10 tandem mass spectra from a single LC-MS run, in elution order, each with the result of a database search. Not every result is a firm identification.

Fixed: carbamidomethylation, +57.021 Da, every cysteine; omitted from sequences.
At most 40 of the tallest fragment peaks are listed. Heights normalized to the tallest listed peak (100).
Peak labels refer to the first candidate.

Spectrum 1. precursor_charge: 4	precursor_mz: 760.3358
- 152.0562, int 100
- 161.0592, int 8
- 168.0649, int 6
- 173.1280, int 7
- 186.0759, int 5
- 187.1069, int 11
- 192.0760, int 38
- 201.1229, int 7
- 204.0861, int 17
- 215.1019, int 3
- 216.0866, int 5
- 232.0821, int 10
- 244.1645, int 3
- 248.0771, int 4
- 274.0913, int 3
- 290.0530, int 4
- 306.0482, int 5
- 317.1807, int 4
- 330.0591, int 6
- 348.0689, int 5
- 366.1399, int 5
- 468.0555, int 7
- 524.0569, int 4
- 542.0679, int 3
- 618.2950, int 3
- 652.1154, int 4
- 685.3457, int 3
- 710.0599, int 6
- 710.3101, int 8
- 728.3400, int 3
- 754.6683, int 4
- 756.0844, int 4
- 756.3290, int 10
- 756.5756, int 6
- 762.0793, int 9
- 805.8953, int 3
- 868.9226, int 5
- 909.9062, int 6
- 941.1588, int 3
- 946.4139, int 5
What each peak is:
y16^2 909.9062
y25^4 710.3101
b2 201.1229
a2 173.1280
precursor-NH3^4 756.0844
precursor-NH3^4+i 756.3290
precursor-NH3^4+2i 756.5756
ID: ISDEANSNFNQGTENEQSKETQSHESK
Confidence in the match: 60%
Close rivals: other (40%)

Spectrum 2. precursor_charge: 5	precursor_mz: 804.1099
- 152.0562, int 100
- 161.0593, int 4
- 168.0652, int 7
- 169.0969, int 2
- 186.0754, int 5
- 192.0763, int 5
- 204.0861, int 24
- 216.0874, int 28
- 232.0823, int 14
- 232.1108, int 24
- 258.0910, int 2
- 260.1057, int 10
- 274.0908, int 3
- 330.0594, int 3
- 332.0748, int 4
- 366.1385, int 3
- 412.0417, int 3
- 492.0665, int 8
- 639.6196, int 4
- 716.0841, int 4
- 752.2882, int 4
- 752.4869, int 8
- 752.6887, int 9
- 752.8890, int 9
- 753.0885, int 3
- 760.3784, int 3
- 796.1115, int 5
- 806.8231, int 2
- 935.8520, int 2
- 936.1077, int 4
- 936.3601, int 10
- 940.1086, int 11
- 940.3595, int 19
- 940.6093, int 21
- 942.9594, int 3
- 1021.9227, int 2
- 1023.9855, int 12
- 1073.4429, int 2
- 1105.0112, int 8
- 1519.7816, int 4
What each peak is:
y9 1073.4429
y13^2 806.8231
y15^2 936.3601
y32^5 752.2882
b2 260.1057
a2 232.1108
y32^5+i 752.4869
y32^5+2i 752.6887
y32^5+3i 752.8890
ID: CVPCNCNGHSNQCQDGSGICVNCQHNTAGEHCER
Confidence in the match: 60%
Close rivals: other (40%)

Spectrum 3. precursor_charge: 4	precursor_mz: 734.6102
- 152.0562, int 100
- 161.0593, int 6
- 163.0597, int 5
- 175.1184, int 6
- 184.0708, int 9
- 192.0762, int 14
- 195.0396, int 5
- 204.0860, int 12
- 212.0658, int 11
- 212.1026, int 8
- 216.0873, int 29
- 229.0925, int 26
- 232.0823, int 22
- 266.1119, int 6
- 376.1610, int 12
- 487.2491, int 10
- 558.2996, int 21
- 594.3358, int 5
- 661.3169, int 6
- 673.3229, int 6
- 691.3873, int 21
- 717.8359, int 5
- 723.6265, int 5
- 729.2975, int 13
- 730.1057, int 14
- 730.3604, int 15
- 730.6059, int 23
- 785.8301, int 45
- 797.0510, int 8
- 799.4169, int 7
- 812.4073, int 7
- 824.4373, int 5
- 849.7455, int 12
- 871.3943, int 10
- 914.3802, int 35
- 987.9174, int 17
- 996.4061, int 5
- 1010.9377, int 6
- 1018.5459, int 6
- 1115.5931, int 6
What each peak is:
y1 175.1184
y5 594.3358
y6 691.3873
y24^3 812.4073
b3-NH3 266.1119
b15-H2O^2 717.8359
precursor-H2O^4 730.1057
precursor-NH3^4 730.3604
precursor-NH3^4+i 730.6059
ID: QGPAM[Oxidation]DGTAAEPRPGAGSLQHAQPPPQPR
Confidence in the match: 60%
Close rivals: other (40%)

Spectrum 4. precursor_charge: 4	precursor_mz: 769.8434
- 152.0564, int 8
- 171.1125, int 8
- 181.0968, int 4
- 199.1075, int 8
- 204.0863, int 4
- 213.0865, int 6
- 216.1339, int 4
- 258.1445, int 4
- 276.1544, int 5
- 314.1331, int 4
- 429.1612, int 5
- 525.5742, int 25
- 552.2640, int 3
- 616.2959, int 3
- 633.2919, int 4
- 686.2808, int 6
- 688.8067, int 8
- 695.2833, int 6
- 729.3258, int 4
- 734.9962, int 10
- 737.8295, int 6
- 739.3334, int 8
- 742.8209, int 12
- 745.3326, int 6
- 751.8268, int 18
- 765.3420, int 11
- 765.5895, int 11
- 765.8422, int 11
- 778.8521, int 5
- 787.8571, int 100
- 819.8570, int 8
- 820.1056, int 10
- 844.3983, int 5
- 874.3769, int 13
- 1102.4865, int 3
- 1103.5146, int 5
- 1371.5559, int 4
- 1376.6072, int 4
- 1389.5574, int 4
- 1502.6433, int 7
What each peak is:
y2 276.1544
y5 633.2919
y10 1103.5146
y10^2 552.2640
y13 1376.6072
y13^2 688.8067
y14^2 739.3334
y15^2 787.8571
y15^3 525.5742
y16^2 844.3983
y21^3 734.9962
b2 216.1339
b6 616.2959
b7 745.3326
b8 874.3769
b13 1389.5574
b13^2 695.2833
b14 1502.6433
b14^2 751.8268
y2-H2O 258.1445
y15-H2O^2 778.8521
b2-NH3 199.1075
b13-H2O 1371.5559
b13-H2O^2 686.2808
b14-H2O^2 742.8209
precursor-H2O^4 765.3420
precursor-NH3^4 765.5895
internal PTD 314.1331
internal PTDD 429.1612
precursor-NH3^4+i 765.8422
ID: SKEGDVEEPTDDSLPTTGDAGGREPMEEK
Confidence in the match: 90%
Mods: none | Mass error: -0.6 ppm | Share of listed intensity explained: 84% | Backbone bonds with an ion: 11 of 28

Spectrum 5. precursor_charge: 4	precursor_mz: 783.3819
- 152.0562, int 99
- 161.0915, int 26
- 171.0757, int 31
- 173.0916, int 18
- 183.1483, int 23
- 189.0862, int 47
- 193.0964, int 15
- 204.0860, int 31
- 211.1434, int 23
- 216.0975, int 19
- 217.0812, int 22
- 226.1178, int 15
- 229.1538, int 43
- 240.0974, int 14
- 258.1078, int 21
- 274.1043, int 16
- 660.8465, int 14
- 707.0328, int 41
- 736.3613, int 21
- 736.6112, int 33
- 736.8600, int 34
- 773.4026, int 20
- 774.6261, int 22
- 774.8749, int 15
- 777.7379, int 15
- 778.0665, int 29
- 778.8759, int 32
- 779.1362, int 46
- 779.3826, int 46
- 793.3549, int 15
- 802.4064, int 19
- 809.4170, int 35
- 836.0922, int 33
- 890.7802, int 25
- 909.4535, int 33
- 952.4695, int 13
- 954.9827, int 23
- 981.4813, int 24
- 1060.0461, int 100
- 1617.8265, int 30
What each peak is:
y14^2 793.3549
b12^2 660.8465
b14^2 773.4026
b26^3 952.4695
b2-H2O 226.1178
precursor-H2O^4 778.8759
precursor-NH3^4 779.1362
precursor-NH3^4+i 779.3826
ID: DKVERPEAGPLQPQPPQIQNGPM[Oxidation]NGCEK
Confidence in the match: 60%
Close rivals: other (40%)

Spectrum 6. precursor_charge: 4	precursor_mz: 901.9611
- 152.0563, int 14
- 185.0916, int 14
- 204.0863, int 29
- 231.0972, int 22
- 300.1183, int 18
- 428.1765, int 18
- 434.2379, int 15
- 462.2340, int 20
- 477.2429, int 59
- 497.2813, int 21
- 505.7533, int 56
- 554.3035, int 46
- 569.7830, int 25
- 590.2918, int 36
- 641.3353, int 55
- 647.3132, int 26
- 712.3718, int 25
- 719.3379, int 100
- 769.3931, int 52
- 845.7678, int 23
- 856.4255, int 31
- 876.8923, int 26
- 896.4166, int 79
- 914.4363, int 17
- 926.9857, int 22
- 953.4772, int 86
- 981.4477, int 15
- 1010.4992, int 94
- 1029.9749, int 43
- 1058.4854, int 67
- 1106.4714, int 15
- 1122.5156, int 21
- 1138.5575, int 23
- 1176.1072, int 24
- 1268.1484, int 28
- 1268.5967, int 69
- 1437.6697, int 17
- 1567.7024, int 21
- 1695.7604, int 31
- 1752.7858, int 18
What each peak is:
y17^2 926.9857
y22^2 1176.1072
y24^2 1268.1484
y24^3 845.7678
b2 231.0972
ID: TEVSEPVVTQPSPSVSQPSTSQSEEKAPELPKPK
Confidence in the match: 60%
Close rivals: other (40%)

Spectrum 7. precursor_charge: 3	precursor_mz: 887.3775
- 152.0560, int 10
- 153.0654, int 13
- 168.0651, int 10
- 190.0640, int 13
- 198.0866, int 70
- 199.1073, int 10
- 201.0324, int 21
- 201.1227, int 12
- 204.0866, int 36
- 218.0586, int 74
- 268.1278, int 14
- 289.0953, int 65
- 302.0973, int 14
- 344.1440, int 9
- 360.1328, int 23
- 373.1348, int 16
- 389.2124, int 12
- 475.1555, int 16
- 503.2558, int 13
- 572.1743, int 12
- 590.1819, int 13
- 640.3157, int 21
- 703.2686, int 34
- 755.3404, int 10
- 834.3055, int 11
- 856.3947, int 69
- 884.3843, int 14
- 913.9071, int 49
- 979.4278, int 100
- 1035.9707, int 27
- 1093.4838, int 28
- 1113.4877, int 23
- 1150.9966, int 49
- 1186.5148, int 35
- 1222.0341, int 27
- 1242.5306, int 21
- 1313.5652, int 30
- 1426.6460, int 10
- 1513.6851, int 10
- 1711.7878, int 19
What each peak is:
y4 389.2124
y5 503.2558
y6 640.3157
y7 755.3404
y8 884.3843
y10 1113.4877
y11 1242.5306
y12 1313.5652
y13 1426.6460
y14 1513.6851
y16 1711.7878
y16^2 856.3947
y17^2 913.9071
y18^2 979.4278
y19^2 1035.9707
y20^2 1093.4838
y21^2 1150.9966
y22^2 1186.5148
y23^2 1222.0341
b2 218.0586
b3 289.0953
b4 360.1328
b5 475.1555
b6 590.1819
b7 703.2686
b8 834.3055
b6-H2O 572.1743
a2 190.0640
internal PT 199.1073
internal SL 201.1227
internal ADD 302.0973
internal DDI 344.1440
internal QED 373.1348
ID: GCAADDIMDPTSLAETQEDHNGGQK
Confidence in the match: 99%
Mods: only the fixed ones | Mass error: -0.7 ppm | Share of listed intensity explained: 84% | Backbone bonds with an ion: 18 of 24

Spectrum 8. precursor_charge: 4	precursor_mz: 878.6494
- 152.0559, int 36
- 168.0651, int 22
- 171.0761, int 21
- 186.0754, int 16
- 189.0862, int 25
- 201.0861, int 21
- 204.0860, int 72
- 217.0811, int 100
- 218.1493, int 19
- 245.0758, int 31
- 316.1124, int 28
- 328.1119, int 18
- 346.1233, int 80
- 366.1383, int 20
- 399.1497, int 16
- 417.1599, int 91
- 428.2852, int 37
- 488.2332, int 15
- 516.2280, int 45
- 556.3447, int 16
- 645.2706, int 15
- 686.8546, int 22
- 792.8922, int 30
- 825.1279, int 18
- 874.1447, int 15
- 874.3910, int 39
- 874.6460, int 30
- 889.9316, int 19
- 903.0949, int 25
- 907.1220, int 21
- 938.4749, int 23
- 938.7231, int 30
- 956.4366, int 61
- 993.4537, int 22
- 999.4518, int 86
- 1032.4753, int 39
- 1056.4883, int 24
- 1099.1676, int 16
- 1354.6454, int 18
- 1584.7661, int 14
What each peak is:
y2 218.1493
y4 428.2852
y5 556.3447
y12^2 686.8546
y14^2 792.8922
y16^2 889.9316
y24^3 903.0949
y25^3 956.4366
y26^3 999.4518
y27^3 1032.4753
y29^3 1099.1676
b2 217.0811
b3 346.1233
b4 417.1599
b5 516.2280
b6 645.2706
b3-H2O 328.1119
b4-H2O 399.1497
a2 189.0862
a5 488.2332
precursor-H2O^4 874.1447
precursor-NH3^4 874.3910
internal EA 201.0861
internal DE 245.0758
internal DEA 316.1124
precursor-NH3^4+i 874.6460
ID: TDEAVECTEDELNNLGHPDNKEQTTDQPLAK
Confidence in the match: 90%
Mods: only the fixed ones | Mass error: -0.2 ppm | Share of listed intensity explained: 72% | Backbone bonds with an ion: 12 of 30

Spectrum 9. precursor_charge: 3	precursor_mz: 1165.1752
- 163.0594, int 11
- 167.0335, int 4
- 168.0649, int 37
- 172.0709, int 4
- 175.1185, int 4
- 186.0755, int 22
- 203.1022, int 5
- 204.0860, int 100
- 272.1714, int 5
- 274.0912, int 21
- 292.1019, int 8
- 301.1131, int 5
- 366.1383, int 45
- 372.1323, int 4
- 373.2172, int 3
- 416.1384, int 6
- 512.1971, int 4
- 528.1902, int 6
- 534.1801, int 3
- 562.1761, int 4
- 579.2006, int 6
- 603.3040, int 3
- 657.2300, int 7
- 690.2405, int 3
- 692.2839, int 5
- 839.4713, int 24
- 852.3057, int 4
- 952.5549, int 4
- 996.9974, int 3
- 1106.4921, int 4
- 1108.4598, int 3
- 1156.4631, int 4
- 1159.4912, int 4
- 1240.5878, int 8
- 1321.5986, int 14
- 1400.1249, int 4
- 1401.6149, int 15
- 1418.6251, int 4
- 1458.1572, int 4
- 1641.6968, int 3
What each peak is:
y5 603.3040
y10 1106.4921
y23^2 1321.5986
y24^2 1401.6149
y25^2 1458.1572
b2 172.0709
b3 301.1131
b4 416.1384
b5 579.2006
b6 692.2839
b7 852.3057
b5-NH3 562.1761
precursor-NH3^3 1159.4912
ID: NGEDYICPNCTILQVQDETHSETADQQEAK
Confidence in the match: 90%
Mods: only the fixed ones | Mass error: -0.2 ppm | Share of listed intensity explained: 18% | Backbone bonds with an ion: 8 of 29

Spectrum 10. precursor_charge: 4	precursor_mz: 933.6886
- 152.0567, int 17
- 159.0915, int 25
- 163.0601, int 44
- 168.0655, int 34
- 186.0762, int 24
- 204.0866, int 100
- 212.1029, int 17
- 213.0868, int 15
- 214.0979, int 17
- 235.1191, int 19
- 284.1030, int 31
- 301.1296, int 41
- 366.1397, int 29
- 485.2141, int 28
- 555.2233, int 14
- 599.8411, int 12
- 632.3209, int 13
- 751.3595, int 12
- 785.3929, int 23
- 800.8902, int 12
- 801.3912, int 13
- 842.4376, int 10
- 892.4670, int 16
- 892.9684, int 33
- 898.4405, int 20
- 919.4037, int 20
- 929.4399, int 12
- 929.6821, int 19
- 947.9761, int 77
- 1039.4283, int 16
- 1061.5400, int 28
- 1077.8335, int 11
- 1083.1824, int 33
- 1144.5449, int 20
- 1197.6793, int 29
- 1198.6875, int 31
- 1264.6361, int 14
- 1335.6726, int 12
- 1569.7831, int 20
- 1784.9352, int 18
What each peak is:
y10 1264.6361
y11 1335.6726
y13 1569.7831
y13^2 785.3929
y16^2 947.9761
y16^3 632.3209
y18^2 1061.5400
y23^3 898.4405
y28^3 1083.1824
y30^3 1144.5449
b2 301.1296
b4 485.2141
b9 1039.4283
b2-NH3 284.1030
precursor-NH3^4 929.4399
internal NP 212.1029
internal PD 213.0868
internal PH 235.1191
internal PPACE 555.2233
Imm-W 159.0915
ID: WNPSPPACEPNSCINLPDIPHASWETYPRPTK
Confidence in the match: 90%
Mods: only the fixed ones | Mass error: -1.2 ppm | Share of listed intensity explained: 49% | Backbone bonds with an ion: 8 of 31

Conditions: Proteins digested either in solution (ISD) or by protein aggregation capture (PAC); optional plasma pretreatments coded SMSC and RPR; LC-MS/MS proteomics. The digesting enzyme was trypsin. Fragmented by HCD.